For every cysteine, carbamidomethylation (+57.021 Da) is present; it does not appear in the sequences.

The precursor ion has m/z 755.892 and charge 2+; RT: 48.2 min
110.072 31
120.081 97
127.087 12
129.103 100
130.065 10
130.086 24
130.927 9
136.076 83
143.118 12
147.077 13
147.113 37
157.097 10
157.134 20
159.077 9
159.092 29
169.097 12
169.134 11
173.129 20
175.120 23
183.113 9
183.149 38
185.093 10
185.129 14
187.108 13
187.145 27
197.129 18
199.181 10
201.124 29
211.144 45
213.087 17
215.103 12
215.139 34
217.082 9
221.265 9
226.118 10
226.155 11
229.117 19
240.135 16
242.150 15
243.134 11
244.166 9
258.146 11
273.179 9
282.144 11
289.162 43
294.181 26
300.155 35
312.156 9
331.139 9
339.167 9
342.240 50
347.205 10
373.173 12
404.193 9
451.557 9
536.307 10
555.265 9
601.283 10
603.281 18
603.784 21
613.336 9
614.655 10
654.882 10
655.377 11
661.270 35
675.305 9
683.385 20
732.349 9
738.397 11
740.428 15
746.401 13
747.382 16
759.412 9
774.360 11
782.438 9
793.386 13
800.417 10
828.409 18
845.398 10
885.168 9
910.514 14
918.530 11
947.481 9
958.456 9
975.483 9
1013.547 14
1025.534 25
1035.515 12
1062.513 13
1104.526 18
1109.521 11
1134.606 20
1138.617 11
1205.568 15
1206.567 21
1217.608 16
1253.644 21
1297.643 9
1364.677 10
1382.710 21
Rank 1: KEDIDQVFELFK, firm
Mods: none | Chemical formula: C70H107N15O22 | Cleavages seen: 10 of 11 | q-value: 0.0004 | Source protein: Glycylpeptide N-tetradecanoyltransferase (NMT1, P14743) | Protein's organism: Saccharomyces cerevisiae | Order not shown by the fragments: K1-E2
Annotation:
imm F	120.081
y1-H2O	129.103
y1-NH3	130.086
y1	147.113
b2-H2O	240.135
b2	258.146
y2	294.181
b3	373.173
y4	536.307
b5	601.283
y5	683.385
precursor-NH3^2+	747.382
y6	782.438
a7	800.417
b7	828.409
y7	910.514
a8	947.481
b8-NH3	958.456
b8	975.483
y8	1025.534
b9	1104.526
y9	1138.617
b10	1217.608
y10	1253.644
b11	1364.677

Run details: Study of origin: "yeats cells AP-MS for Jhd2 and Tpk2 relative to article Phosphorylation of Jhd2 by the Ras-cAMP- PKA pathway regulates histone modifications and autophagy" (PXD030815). Biological source: Saccharomyces cerevisiae. Experimental condition: material: affinity-purified protein complexes from cell lysate; medium: YPD rich medium; time: grown to OD600 1.0; extract: anti-FLAG or IgG bead affinity purification, on-bead trypsin digest. For digestion, trypsin was used. Acquired on Q Exactive HF with HCD.